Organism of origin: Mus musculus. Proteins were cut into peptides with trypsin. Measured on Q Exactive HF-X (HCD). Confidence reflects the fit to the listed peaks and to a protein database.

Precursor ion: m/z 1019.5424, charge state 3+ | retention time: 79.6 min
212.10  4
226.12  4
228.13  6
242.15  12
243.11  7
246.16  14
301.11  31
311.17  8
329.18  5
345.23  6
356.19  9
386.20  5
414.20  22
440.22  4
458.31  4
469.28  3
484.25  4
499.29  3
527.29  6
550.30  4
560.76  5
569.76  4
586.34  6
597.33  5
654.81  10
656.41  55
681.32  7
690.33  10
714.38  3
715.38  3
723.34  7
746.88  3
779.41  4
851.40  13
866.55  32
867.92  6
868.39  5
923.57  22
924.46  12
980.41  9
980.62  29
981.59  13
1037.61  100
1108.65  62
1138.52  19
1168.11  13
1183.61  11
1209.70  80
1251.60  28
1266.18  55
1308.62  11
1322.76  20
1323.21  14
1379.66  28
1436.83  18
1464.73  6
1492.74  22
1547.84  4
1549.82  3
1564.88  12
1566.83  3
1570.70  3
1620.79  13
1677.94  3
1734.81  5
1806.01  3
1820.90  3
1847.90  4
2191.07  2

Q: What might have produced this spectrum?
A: STRNYTQEASLGALQNLTAGGGPIPTLVAR, almost certain

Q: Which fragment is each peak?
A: y2 = 246.16; y3 = 345.23; y4 = 458.31; y6 = 656.41; y8 = 866.55; y9 = 923.57; y11 = 1037.61; y12 = 1108.65; y13 = 1209.70; y14 = 1322.76; y15 = 1436.83; y16 = 1564.88; y19 = 1806.01; b6 = 723.34; b7 = 851.40; b10 = 1138.52; b10 2+ = 569.76; b11 = 1251.60; b12 = 1308.62; b12 2+ = 654.81; b13 = 1379.66; b13 2+ = 690.33; b14 = 1492.74; b14 2+ = 746.88; b15 = 1620.79; b16 2+ = 867.92; b17 = 1847.90; b17 2+ = 924.46; b22 = 2191.07; y16-NH3 = 1547.84; b10-H2O 2+ = 560.76; b13-H2O 2+ = 681.32; GGP internal = 212.10; NL internal = 228.13; LQ internal = 242.15; QN internal = 243.11; NLT-H2O internal = 311.17; NLT internal = 329.18; LQN internal = 356.19; LQNL internal = 469.28

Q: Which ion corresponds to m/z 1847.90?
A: m/z 1847.90 is due to b17, that is, the first 17 residues (STRNYTQEASLGALQNL), charge 1+.